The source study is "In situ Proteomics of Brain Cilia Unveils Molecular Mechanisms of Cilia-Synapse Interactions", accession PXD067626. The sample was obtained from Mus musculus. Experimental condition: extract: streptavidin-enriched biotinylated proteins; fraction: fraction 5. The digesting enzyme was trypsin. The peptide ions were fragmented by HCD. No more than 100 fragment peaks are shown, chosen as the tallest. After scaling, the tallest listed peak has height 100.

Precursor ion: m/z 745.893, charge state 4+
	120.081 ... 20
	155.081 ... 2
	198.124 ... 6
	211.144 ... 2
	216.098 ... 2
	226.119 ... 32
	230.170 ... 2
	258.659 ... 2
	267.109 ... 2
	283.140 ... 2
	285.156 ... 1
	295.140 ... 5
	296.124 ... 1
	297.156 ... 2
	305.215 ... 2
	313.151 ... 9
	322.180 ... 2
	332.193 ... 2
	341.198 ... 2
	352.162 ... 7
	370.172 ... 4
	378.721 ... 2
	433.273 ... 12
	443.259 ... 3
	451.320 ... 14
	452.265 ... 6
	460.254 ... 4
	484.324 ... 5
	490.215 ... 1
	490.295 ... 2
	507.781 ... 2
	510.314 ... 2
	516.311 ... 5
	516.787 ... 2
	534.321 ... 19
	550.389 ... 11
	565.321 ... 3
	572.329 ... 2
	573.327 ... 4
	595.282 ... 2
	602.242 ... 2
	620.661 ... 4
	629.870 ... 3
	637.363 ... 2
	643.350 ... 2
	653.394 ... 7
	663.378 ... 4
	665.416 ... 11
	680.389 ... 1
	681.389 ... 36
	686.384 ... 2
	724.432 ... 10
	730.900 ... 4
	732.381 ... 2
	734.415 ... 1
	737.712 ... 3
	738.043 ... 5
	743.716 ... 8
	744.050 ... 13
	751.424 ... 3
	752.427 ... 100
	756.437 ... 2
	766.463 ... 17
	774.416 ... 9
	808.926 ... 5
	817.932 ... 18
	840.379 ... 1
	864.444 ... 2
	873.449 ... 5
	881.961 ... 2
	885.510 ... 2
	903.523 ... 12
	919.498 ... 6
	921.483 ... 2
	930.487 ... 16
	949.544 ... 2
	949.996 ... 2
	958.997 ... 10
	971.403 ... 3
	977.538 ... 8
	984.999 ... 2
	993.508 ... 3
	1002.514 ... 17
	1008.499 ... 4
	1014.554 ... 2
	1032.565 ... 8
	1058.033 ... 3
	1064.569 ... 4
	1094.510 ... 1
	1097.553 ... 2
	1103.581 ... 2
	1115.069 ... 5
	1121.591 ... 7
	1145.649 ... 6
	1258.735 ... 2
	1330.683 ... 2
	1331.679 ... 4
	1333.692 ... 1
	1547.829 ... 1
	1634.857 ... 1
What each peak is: 451.320 (y1 +K[TMTpro]); 550.389 (y2 +V); 665.416 (y3 +D); 766.463 (y4 +T); 903.523 (y5 +H); 452.265 (y5 2+); 1032.565 (y6 +E); 516.787 (y6 2+); 1145.649 (y7 +L); 573.327 (y7 2+); 1258.735 (y8 +I); 629.870 (y8 2+); 730.900 (y10 2+ +SD); 1547.829 (y11 +S); 774.416 (y11 2+); 1634.857 (y12 +S); 817.932 (y12 2+); 881.961 (y13 2+ +Q); 930.487 (y14 2+ +P); 620.661 (y14 3+); 958.997 (y15 2+ +G); 1002.514 (y16 2+ +S); 1115.069 (y18 2+ +PQ); 743.716 (y18 3+); 433.273 (b1 +[TMTpro]-Q); 534.321 (b2 +T); 681.389 (b3 +F); 752.427 (b4 +A); 977.538 (b6 +PQ); 1064.569 (b7 +S); 1121.591 (b8 +G); 885.510 (y5-H2O); 443.259 (y5-H2O 2+); 1014.554 (y6-H2O); 507.781 (y6-H2O 2+); 808.926 (y12-H2O 2+); 873.449 (y13-NH3 2+); 921.483 (y14-H2O 2+); 949.996 (y15-H2O 2+); 993.508 (y16-H2O 2+); 1058.033 (y17-NH3 2+); 516.311 (b2-H2O); 663.378 (b3-H2O); 734.415 (b4-H2O); 1103.581 (b8-H2O); 653.394 (a3); 724.432 (a4); 949.544 (a6); 155.081 (internal GP); 198.124 (internal PQ-CO); 216.098 (internal QS); 226.119 (internal PQ); 267.109 (internal EH); 283.140 (internal GPQ); 295.140 (internal PQS-H2O); 297.156 (internal APQ); 313.151 (internal PQS); 370.172 (internal PQSG); 595.282 (internal PQSGPQ); 602.242 (internal PQSSSD); 120.081 (Imm-F); 305.215 (intact tag); 744.050 (y18 3+ isotope)
Rank 1: [TMTpro]-QTFAPQSGPQSSSDILEHTDVK[TMTpro]
Chance of being right: 99%
PTMs: a TMTpro tag on the N-terminus and a TMTpro tag on K22; Theoretical neutral mass: 2979.5435 Da; Matched intensity: 85%; Cleavages seen: 19 of 21; From protein: Reticulon-3 (Rtn3, Q9ES97); Species: Mus musculus; Order not shown by the fragments: P5-Q6, S13-D14